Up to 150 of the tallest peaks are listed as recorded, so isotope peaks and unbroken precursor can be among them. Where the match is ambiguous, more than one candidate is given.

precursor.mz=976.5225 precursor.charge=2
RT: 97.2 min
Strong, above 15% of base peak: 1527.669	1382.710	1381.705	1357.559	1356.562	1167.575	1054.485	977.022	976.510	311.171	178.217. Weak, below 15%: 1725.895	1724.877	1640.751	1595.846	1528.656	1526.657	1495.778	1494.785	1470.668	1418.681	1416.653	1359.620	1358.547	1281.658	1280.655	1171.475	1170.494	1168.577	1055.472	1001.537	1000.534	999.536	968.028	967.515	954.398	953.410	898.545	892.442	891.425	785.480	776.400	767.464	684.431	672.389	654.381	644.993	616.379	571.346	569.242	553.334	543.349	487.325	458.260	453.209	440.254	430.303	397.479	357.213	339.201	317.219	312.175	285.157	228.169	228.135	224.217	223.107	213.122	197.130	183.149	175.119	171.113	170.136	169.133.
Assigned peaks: y(3) (317.219), y(4) (430.303), y(5) (487.325), y(7) (776.400), y(8) (891.425), y(9) (1054.485), y(10) (1167.575), y(11) (1280.655), y(12) (1381.705), y(13) (1494.785), y(14) (1595.846), y(15) (1724.877), b(2) (228.169), b(3) (357.213), b(4) (458.260), b(5) (571.346), b(6) (672.389), b(7) (785.480), b(3)-H2O (339.201), b(4)-H2O (440.254), b(5)-H2O (553.334), b(6)-H2O (654.381), b(7)-H2O (767.464), a(5) (543.349), precursor-H2O^2 (967.515), internal GL (171.113), internal GLG (228.135), y(10) iso1 (1168.577), y(11) iso1 (1281.658), y(12) iso1 (1382.710), y(13) iso1 (1495.778), y(15) iso1 (1725.895)
Candidate sequences:
* KVETITIIYDC(cam)EGLGLK, probability 99%
Elemental formula: C87H146N20O28S; Intensity explained: 43%; Backbone bonds with an ion: 12 of 16; Organism: Homo sapiens; Neutral mass: 1951.030 Da; Order not fixed by the main ion series: K1-V2, C11-E12, G15-K17

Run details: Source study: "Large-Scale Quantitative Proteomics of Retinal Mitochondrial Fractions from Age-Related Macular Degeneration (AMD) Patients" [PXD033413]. Species of origin: Homo sapiens. Conditions of this sample: material: retinal pigment epithelium, organelle-enriched fraction; clinical group: no AMD (Minnesota Grading System stage 1). The peptides result from digestion with trypsin. What were the spectra measured on? Orbitrap Fusion Lumos.